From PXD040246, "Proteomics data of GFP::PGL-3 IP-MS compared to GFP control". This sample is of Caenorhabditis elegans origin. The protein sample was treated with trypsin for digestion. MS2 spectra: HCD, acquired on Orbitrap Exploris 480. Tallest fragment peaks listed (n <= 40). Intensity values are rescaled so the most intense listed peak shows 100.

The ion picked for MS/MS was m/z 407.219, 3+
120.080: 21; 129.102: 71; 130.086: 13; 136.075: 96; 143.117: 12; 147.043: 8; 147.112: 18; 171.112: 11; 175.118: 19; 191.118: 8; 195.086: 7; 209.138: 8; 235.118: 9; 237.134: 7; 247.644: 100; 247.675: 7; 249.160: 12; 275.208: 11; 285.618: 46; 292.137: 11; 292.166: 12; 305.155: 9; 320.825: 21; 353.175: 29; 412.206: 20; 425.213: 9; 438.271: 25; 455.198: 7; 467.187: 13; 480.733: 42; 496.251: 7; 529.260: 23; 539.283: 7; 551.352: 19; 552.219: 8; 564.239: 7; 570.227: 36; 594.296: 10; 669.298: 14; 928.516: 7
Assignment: PGHYDVIYKK
Reliability: firm
Chemical formula: C58H86N14O15; Explained intensity: 47%; Backbone bonds with an ion: 7 of 9; Precursor neutral mass: 1218.635 Da; Order not shown by the fragments: P1-H3
Fragment annotation: y1 at 147.112; y2 at 275.208; y3 at 438.271; y4 at 551.352; y7 at 928.516; b3 at 292.137; b4 at 455.198; b5 at 570.227; b5²⁺ at 285.618; b6 at 669.298; y1-H2O at 129.102; y1-NH3 at 130.086; b5-H2O at 552.219; Y immonium at 136.075